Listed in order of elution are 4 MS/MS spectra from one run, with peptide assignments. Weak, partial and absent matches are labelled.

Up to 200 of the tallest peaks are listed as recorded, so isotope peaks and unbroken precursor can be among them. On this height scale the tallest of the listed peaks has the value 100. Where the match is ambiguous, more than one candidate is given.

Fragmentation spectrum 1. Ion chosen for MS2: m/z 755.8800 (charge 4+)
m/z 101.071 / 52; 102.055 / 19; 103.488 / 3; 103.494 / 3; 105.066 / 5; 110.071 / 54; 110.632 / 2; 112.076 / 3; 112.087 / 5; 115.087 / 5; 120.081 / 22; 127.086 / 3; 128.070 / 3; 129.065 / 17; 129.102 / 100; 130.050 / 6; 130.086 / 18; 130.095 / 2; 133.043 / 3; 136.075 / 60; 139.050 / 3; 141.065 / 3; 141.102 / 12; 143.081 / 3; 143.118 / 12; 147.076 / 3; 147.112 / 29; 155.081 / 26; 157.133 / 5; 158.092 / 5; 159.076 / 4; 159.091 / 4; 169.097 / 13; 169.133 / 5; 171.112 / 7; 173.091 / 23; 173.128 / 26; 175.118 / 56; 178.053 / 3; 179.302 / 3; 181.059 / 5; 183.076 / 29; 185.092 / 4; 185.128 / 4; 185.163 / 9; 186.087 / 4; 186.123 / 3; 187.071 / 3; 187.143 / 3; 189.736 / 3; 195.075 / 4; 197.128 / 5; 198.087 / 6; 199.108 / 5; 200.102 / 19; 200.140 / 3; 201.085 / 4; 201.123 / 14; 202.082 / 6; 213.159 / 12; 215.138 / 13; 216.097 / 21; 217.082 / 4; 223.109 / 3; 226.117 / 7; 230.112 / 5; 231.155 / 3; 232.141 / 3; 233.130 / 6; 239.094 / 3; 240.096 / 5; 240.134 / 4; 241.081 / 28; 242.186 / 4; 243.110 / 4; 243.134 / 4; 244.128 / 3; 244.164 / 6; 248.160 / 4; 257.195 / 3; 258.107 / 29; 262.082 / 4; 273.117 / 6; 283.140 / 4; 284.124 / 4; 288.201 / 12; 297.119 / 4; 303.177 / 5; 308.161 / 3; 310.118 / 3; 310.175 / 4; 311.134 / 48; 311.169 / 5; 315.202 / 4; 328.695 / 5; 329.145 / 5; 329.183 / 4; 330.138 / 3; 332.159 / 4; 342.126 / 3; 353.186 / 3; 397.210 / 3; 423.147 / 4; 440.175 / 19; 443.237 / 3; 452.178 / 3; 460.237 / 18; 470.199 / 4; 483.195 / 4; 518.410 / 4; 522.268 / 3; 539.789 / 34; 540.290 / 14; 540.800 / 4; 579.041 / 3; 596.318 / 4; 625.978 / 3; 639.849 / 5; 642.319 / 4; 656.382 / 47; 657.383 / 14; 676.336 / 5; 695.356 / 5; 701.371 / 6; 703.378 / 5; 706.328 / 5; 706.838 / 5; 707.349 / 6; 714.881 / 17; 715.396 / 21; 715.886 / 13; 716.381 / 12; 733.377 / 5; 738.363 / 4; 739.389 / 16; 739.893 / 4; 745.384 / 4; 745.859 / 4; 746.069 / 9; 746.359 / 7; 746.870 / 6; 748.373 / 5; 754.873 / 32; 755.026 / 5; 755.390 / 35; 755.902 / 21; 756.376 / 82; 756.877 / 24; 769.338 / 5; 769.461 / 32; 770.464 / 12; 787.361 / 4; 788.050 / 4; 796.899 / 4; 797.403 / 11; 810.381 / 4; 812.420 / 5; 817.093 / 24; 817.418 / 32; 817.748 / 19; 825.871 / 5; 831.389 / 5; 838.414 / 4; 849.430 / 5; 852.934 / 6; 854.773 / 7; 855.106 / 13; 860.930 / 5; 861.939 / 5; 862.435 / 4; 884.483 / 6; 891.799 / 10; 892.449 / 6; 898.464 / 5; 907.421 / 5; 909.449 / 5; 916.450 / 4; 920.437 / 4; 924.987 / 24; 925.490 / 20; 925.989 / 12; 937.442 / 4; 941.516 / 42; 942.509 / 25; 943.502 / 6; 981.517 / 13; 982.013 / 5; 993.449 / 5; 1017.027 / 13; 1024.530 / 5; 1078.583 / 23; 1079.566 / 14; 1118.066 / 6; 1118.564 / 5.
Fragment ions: 101.071 is imm(Q); 102.055 is a1+; 110.071 is imm(H); 112.087 is imm(R-NH3); 158.092 is y1-NH3+; 173.091 is a2+; 175.118 is y1+; 183.076 is b2-H2O+; 201.085 is b2+; 303.177 is y2+; 311.134 is b3-H2O+; 311.169 is internal LSQ-H2O; 328.695 is y5++; 329.145 is b3+; 329.183 is internal LSQ; 440.175 is b4-H2O+; 539.789 is y9++; 540.290 is y9++ iso1; 639.849 is y11++; 642.319 is b12-NH3++; 656.382 is y5+; 657.383 is y5+ iso1; 695.356 is y12-NH3++; 706.328 is b13-NH3++; 739.389 is y13++; 739.893 is y13++ iso1; 769.338 is b7-NH3+; 769.461 is y6+; 770.464 is y6+ iso1; 796.899 is y14++; 855.106 is y23+++; 860.930 is y15++; 884.483 is y7+; 924.987 is y16++; 925.490 is y16++ iso1; 925.989 is y16++ iso2; 941.516 is y8+; 981.517 is y17++; 982.013 is y17++ iso1; 1017.027 is y18++; 1078.583 is y9+; 1118.066 is y20++; 1118.564 is y20++ iso1
Rank 1: EAQELSQN(deam)SAIKQDAQSLHGDIPQKQR [fair] or EAQELSQ(deam)NSAIKQDAQSLHGDIPQKQR [speculative]
Protein: Nucleolar RNA helicase 2 (DDX21, Q9NR30) | Position in protein: 450-476 | Neutral mass: 3019.491 Da

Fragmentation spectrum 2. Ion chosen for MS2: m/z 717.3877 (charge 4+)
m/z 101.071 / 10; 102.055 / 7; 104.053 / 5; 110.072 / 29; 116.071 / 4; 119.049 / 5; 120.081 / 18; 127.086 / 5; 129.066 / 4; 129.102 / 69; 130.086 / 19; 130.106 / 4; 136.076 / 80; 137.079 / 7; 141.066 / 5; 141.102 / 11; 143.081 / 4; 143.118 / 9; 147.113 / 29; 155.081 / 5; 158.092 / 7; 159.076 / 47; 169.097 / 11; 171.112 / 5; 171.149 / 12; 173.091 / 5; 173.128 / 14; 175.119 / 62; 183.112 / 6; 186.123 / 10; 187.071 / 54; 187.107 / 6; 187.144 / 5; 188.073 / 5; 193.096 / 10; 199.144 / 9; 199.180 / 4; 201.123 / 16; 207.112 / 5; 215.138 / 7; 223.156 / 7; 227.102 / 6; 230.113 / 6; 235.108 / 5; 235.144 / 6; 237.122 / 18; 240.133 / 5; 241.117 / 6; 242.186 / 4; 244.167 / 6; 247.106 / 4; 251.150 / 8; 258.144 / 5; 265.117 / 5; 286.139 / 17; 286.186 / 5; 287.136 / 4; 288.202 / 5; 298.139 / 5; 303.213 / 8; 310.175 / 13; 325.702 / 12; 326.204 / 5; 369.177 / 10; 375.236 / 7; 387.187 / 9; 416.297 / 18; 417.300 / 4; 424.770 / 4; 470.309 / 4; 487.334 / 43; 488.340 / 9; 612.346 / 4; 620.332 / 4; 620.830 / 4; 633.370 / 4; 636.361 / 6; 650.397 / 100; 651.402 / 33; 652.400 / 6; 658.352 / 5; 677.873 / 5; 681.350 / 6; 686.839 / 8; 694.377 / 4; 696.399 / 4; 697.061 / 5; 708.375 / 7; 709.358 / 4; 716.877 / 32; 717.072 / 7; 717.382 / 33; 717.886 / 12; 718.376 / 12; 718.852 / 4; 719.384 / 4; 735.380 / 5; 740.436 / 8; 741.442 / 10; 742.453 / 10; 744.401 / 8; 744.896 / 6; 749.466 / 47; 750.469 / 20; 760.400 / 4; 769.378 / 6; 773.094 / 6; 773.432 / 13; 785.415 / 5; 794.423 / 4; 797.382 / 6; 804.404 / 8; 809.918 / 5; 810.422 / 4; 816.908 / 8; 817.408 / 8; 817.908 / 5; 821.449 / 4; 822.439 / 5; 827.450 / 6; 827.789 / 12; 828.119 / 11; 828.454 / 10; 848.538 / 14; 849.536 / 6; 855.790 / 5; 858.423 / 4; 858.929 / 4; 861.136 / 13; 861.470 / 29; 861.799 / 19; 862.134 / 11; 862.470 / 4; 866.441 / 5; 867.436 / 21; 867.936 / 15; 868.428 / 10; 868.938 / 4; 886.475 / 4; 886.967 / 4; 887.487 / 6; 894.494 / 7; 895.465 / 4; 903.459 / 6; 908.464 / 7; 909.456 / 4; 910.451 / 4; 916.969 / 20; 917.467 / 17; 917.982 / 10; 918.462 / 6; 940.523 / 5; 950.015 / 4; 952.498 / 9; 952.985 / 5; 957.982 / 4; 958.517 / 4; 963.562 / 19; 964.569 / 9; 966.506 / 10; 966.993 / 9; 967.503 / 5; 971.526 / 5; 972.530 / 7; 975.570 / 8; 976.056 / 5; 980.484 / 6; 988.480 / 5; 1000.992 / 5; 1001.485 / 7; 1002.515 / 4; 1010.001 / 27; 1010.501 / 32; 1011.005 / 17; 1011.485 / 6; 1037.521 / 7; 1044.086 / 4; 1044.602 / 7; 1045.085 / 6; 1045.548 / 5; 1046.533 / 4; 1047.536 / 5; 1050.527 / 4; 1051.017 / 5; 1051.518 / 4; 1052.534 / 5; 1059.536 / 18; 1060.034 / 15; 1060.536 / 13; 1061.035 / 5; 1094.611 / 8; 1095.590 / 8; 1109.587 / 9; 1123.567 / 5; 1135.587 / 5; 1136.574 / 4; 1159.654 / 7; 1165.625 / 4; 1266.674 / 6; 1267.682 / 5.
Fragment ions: 102.055 is imm(E); 104.053 is imm(M); 110.072 is imm(H); 136.076 is imm(Y); 137.079 is imm(Y) iso1; 143.118 is internal AV-CO; 155.081 is internal TA-H2O; 158.092 is y1-NH3+; 159.076 is a2+; 171.112 is internal AV; 171.149 is internal VV-CO; 173.091 is internal TA; 173.128 is internal VT-CO; 175.119 is y1+; 183.112 is internal VT-H2O; 187.071 is b2+; 188.073 is b2+ iso1; 199.144 is internal VV; 201.123 is internal VT; 207.112 is internal YA-CO; 235.108 is internal YA; 237.122 is internal TY-CO; 242.186 is internal LK; 244.167 is y4++; 247.106 is internal TY-H2O; 258.144 is a3+; 265.117 is internal TY; 286.139 is b3+; 286.186 is y2-NH3+; 303.213 is y2+; 325.702 is y5++; 326.204 is y5++ iso1; 369.177 is b4-H2O+; 375.236 is y6++; 387.187 is b4+; 416.297 is y3+; 417.300 is y3+ iso1; 424.770 is y7++; 470.309 is y4-NH3+; 487.334 is y4+; 488.340 is y4+ iso1; 633.370 is y5-NH3+; 650.397 is y5+; 651.402 is y5+ iso1; 652.400 is y5+ iso2; 696.399 is y18+++; 717.382 is p++++; 749.466 is y6+; 750.469 is y6+ iso1; 773.094 is y20+++; 773.432 is y20+++ iso1; 827.450 is y21+++; 827.789 is y21+++ iso1; 828.119 is y21+++ iso2; 828.454 is y21+++ iso3; 848.538 is y7+; 849.536 is y7+ iso1; 861.136 is y22+++; 861.470 is y22+++ iso1; 861.799 is y22+++ iso2; 862.134 is y22+++ iso3; 952.498 is b17++; 963.562 is y8+; 964.569 is y8+ iso1; 975.570 is y17++; 1000.992 is b18-H2O++; 1010.001 is b18++; 1010.501 is b18++ iso1; 1011.005 is b18++ iso2; 1044.086 is y18++; 1050.527 is b19-H2O++; 1059.536 is b19++; 1060.034 is b19++ iso1; 1060.536 is b19++ iso2; 1061.035 is b19++ iso3; 1094.611 is y9+; 1165.625 is y10+; 1266.674 is y11+; 1267.682 is y11+ iso1
Rank 1: DAVTYTEHAKRKTVTAMDVVYALKR [firm]
Mods: none | Molecular formula: C126H208N36O38S | Precursor error: +1.6 ppm | Protein: Histone H4 (H4C1, P62805) | Position in protein: 69-93 | Neutral mass: 2865.522 Da

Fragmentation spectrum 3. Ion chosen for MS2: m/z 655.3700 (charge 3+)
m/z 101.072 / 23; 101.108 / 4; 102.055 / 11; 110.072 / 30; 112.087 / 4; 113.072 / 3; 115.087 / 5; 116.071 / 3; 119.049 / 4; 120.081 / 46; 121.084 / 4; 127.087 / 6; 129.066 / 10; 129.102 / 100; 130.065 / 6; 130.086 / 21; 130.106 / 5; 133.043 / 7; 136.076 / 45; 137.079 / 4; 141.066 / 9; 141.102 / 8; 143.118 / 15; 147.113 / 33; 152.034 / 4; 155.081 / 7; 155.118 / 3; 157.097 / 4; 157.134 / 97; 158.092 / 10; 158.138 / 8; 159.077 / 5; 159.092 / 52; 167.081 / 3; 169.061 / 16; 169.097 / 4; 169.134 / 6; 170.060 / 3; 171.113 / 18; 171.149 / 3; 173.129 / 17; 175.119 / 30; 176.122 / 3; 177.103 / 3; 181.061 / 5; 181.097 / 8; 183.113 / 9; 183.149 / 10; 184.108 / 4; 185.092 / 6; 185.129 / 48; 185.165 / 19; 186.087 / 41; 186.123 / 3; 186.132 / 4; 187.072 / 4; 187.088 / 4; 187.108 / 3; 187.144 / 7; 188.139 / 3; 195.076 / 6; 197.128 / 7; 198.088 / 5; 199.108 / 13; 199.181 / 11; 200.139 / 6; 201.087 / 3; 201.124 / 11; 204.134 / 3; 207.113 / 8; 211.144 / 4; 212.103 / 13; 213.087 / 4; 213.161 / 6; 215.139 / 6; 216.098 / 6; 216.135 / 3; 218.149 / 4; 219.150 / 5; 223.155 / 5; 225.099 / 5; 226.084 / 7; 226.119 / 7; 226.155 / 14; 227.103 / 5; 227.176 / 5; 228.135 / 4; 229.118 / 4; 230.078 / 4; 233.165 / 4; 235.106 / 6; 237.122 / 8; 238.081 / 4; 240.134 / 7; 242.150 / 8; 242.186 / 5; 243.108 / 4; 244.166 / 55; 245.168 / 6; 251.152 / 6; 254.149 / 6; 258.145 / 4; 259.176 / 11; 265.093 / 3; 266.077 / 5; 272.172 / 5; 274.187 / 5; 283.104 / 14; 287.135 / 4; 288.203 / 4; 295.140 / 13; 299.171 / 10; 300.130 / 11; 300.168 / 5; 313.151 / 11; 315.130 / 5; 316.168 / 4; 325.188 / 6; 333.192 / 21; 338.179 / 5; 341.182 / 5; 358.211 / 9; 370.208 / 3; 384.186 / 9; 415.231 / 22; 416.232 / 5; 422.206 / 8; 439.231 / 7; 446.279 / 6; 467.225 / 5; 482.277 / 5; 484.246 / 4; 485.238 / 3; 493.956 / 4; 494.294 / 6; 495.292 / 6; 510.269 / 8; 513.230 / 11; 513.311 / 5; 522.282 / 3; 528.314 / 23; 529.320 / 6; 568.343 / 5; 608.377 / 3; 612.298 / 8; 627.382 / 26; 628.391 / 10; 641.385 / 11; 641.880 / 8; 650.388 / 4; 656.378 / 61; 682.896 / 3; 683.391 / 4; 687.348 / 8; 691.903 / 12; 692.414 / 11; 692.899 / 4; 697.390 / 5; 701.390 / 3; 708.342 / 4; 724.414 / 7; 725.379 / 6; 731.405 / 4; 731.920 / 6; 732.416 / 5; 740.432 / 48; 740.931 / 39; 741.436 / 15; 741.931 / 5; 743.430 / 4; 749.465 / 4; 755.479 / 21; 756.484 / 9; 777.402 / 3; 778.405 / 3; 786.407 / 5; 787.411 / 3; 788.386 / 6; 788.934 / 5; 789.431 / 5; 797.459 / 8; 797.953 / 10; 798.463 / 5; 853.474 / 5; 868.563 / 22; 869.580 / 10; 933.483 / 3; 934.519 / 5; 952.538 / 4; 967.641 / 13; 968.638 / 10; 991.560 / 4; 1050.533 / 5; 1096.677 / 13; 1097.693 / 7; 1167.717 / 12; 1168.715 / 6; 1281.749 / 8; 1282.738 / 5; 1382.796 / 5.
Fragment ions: 101.072 is imm(Q); 101.108 is imm(K); 102.055 is imm(E); 129.102 is y1-H2O+; 130.086 is y1-NH3+; 130.106 is y1-H2O+ iso1; 147.113 is y1+; 157.134 is a2+; 158.138 is a2+ iso1; 185.129 is b2+; 226.155 is y2-H2O+; 242.150 is b3+; 244.166 is y2+; 245.168 is y2+ iso1; 287.135 is internal TNA; 295.140 is internal NPT-H2O; 299.171 is internal LGQ; 300.130 is internal GQN; 313.151 is internal NPT; 315.130 is internal NAE; 341.182 is y3-NH3+; 358.211 is y3+; 370.208 is b4+; 384.186 is internal PTNA; 415.231 is y4+; 416.232 is y4+ iso1; 467.225 is b5-NH3+; 484.246 is b5+; 513.230 is internal PTNAE; 528.314 is y5+; 529.320 is y5+ iso1; 612.298 is internal PTNAEV; 627.382 is y6+; 628.391 is y6+ iso1; 641.385 is y12++; 641.880 is y12++ iso1; 682.896 is y13-H2O++; 683.391 is y13-NH3++; 691.903 is y13++; 731.920 is y14-NH3++; 732.416 is y14-NH3++ iso1; 740.432 is y14++; 740.931 is y14++ iso1; 741.436 is y14++ iso2; 741.931 is y14++ iso3; 755.479 is y7+; 756.484 is y7+ iso1; 788.934 is y15-NH3++; 789.431 is y15-NH3++ iso1; 797.459 is y15++; 797.953 is y15++ iso1; 868.563 is y8+; 967.641 is y9+; 968.638 is y9+ iso1; 1096.677 is y10+; 1167.717 is y11+; 1168.715 is y11+ iso1; 1281.749 is y12+; 1382.796 is y13+
Rank 1: ALGQNPTNAEVLKVLGNPK via the M+1 peak [good]
Mods: none | Molecular formula: C86H147N25O27 | Neutral mass: 1963.088 Da (M+1 peak)

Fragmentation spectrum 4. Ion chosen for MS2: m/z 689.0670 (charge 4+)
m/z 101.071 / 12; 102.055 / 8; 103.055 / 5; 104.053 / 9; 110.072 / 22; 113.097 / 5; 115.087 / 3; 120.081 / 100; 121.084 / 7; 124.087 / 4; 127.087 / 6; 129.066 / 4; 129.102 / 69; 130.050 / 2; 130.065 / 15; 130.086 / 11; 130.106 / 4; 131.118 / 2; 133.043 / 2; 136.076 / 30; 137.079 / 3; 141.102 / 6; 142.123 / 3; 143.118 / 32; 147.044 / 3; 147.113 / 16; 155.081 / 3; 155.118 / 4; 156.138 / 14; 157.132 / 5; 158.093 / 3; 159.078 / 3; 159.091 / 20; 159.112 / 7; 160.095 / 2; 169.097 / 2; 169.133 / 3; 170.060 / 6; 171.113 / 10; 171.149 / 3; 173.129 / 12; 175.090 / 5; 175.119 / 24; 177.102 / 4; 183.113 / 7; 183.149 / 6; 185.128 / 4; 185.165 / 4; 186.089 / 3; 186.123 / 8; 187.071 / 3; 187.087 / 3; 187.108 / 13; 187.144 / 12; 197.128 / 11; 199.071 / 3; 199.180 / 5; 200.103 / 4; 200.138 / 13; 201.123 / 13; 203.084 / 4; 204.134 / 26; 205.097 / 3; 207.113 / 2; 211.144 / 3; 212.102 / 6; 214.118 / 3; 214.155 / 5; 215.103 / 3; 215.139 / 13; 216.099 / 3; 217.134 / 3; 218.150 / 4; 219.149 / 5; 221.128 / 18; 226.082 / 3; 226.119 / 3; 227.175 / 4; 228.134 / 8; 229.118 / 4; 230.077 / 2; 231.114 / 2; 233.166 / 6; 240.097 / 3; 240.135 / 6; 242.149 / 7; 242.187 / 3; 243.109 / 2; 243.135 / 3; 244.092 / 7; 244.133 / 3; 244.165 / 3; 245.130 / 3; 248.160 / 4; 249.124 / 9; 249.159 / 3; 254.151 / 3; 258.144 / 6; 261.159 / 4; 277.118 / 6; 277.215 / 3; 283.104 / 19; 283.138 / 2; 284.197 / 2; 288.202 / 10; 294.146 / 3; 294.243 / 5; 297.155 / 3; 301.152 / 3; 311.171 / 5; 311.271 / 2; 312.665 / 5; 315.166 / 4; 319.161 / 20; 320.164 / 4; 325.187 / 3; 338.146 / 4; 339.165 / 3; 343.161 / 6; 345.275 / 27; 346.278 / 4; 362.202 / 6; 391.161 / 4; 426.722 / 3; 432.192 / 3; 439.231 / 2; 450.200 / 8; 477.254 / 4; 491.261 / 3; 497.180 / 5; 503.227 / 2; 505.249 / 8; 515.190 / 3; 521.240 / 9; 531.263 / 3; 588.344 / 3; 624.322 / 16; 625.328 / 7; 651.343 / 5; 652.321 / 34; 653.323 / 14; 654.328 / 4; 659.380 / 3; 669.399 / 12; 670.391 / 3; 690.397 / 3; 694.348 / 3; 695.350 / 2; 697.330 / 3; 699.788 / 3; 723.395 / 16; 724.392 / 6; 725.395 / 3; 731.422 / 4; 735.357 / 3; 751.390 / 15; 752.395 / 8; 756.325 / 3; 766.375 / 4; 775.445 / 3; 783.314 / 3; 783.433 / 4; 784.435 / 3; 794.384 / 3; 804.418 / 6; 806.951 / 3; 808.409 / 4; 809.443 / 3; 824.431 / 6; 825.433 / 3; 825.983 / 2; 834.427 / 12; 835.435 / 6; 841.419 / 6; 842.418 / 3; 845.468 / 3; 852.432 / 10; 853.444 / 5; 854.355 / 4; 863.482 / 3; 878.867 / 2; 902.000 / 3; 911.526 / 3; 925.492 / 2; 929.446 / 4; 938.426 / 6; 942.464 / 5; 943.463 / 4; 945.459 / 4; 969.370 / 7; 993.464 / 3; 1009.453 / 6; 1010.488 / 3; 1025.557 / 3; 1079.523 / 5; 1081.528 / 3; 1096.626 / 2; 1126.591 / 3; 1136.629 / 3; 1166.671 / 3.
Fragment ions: 102.055 is imm(E); 104.053 is imm(M); 120.081 is imm(F); 121.084 is imm(F) iso1; 129.102 is y1-H2O+; 130.086 is y1-NH3+; 147.113 is y1+; 186.123 is y2-H2O+; 187.108 is y2-NH3+; 204.134 is y2+; 301.152 is y3-H2O+; 315.166 is internal DAK; 319.161 is y3+; 320.164 is y3+ iso1; 343.161 is internal NID; 391.161 is internal FEN; 426.722 is b8++; 432.192 is y4-H2O+; 450.200 is y4+; 477.254 is a5+; 505.249 is b5+; 521.240 is y5+; 624.322 is a6+; 625.328 is a6+ iso1; 652.321 is b6+; 653.323 is b6+ iso1; 654.328 is b6+ iso2; 699.788 is y13++; 723.395 is a7+; 724.392 is a7+ iso1; 725.395 is a7+ iso2; 751.390 is b7+; 752.395 is b7+ iso1; 756.325 is y14++; 783.314 is y7+; 834.427 is b8-H2O+; 835.435 is b8-H2O+ iso1; 852.432 is b8+; 854.355 is y8+; 969.370 is y9+
Rank 1: SRGFGFVTFENIDDAKDAMMAMN(deam)GK [good]
Mods: deamidation on N23 | Molecular formula: C118H181N31O39S3 | Precursor error: +3.4 ppm | Protein: Cold-inducible RNA-binding protein (CIRBP, Q14011) | Position in protein: 46-70 | Neutral mass: 2752.239 Da

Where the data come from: The sample originates from Homo sapiens. Sample conditions: material: peripheral blood mononuclear cells; treatment: untreated control; extract: nuclear proteins; method: Q Exactive LC-MS/MS. Protease for the digest: trypsin. Fragmentation | HCD.